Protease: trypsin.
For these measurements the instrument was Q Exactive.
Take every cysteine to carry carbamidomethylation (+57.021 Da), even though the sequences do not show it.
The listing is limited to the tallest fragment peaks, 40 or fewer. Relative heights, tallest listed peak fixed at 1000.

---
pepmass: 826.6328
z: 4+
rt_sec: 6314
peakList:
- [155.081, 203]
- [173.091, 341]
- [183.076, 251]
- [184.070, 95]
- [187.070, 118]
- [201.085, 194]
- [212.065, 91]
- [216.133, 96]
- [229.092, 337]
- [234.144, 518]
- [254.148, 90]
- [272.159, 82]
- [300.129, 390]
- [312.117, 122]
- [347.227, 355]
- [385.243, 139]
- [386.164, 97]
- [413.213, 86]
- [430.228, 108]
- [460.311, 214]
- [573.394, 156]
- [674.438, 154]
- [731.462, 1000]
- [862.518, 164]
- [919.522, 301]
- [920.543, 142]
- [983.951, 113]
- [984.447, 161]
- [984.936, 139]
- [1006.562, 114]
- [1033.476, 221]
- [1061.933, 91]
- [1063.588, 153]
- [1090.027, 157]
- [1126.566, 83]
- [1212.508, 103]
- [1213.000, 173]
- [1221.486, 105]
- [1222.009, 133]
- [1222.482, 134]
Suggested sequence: EAEGCDCLQGFQLTHSLGGGTGSGMGTLLISK + a sodium ion in place of a proton (+21.982 Da) (site open), weak
Neutral mass: 3302.502 Da
Assignments: 731.462 = y7 | 234.144 = y2 | 347.227 = y3 | 173.091 = a2 | 919.522 = y9 | 183.076 = b2-H2O | 460.311 = y4 | 201.085 = b2 | 1213.000 = b24-NH3²⁺ | 573.394 = y5 | 674.438 = y6 | 1063.588 = y11 | 385.243 = int(GTLL) | 312.117 = b3-H2O | 187.070 = int(EG) | 1006.562 = y10 | 1221.486 = b24²⁺ | 1212.508 = b24-H2O²⁺ | 216.133 = y2-H2O | 1061.933 = b20-NH3²⁺ | 254.148 = int(GTL-H2O) | 272.159 = int(GTL)